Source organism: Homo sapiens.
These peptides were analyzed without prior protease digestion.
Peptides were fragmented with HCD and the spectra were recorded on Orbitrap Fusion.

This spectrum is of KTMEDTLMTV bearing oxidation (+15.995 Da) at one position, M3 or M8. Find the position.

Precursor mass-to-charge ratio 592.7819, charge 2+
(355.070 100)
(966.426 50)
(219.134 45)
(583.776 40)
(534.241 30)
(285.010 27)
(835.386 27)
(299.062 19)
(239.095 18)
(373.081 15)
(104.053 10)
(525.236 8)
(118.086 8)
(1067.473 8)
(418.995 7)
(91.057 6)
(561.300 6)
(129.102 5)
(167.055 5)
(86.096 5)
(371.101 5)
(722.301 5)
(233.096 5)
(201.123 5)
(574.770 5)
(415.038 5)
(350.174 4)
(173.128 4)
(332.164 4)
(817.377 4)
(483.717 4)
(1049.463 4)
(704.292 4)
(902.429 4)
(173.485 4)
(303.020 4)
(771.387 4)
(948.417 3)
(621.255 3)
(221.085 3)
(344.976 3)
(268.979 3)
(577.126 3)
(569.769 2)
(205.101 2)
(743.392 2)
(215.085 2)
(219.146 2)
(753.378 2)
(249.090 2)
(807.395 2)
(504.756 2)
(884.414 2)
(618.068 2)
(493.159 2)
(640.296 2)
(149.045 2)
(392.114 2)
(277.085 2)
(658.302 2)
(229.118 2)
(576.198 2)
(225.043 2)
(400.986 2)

M3 accounts for y3 at 350.174, b6 at 722.301 and b7 at 835.386, which M8 cannot do. The modification is placed on M3, which gives KTM[Oxidation]EDTLMTV.

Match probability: 99%
Labelled peaks: 118.09 [y1], 219.13 [y2], 350.17 [y3], 621.26 [b5], 722.30 [b6], 835.39 [b7], 966.43 [b8], 483.72 [b8^2], 1067.47 [b9], 534.24 [b9^2], 201.12 [y2-18], 332.16 [y3-18], 658.30 [b6-64], 704.29 [b6-18], 771.39 [b7-64], 817.38 [b7-18], 902.43 [b8-64], 948.42 [b8-18], 1049.46 [b9-18], 525.24 [b9-18^2], 807.40 [a7], 583.78 [precursor-18^2], 205.10 [internal MT-28], 215.09 [internal MT-18], 233.10 [internal MT], 249.09 [internal TM[Oxidation]], 277.09 [internal M[Oxidation]E], 392.11 [internal M[Oxidation]ED], 493.16 [internal TM[Oxidation]ED], 86.10 [immonium L/I], 104.05 [immonium M]